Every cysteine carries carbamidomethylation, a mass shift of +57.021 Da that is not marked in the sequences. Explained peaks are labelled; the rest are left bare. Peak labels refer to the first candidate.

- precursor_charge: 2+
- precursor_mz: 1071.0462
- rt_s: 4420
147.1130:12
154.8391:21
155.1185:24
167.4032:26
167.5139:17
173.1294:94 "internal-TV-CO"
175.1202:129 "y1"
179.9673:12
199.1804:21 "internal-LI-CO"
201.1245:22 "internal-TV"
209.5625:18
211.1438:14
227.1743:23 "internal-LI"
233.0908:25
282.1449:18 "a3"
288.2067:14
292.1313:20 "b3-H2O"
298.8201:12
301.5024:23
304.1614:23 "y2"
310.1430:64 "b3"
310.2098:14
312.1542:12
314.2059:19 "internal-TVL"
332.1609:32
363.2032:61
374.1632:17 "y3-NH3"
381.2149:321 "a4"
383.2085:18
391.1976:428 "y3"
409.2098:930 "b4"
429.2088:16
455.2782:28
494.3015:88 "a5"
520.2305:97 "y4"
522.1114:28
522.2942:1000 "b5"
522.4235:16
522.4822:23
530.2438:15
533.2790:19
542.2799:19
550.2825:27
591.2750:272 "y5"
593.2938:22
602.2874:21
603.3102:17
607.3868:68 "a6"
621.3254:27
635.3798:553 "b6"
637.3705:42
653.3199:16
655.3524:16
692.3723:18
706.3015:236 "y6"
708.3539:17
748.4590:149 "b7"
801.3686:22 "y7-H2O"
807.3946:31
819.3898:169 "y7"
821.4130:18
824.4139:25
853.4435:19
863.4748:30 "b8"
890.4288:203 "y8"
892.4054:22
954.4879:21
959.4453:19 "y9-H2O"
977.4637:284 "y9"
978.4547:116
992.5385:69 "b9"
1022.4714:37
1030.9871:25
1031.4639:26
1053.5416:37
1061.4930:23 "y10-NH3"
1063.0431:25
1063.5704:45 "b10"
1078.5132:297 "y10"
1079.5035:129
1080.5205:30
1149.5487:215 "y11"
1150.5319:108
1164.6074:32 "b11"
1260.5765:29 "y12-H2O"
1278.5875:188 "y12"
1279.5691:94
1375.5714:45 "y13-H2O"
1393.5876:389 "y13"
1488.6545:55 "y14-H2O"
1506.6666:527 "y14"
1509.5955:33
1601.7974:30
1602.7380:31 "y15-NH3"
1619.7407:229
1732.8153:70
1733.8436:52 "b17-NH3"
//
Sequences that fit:
  [-17.0265]-QPTVLILDEATSALDAESER - 99%
Formula: C91H149N23O36 | Mass error: +11.3 ppm | Share of listed intensity explained: 80% | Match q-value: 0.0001 | Order not fixed by the main ion series: Q1-T3

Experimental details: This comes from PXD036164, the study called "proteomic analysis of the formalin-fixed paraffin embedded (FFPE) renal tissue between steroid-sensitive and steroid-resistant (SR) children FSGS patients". The sample material stems from Homo sapiens. The sample: material: kidney biopsy, formalin-fixed paraffin-embedded; clinical group: focal segmental glomerulosclerosis (children). The digestion used trypsin. Fragmentation: HCD; instrument: Q Exactive HF.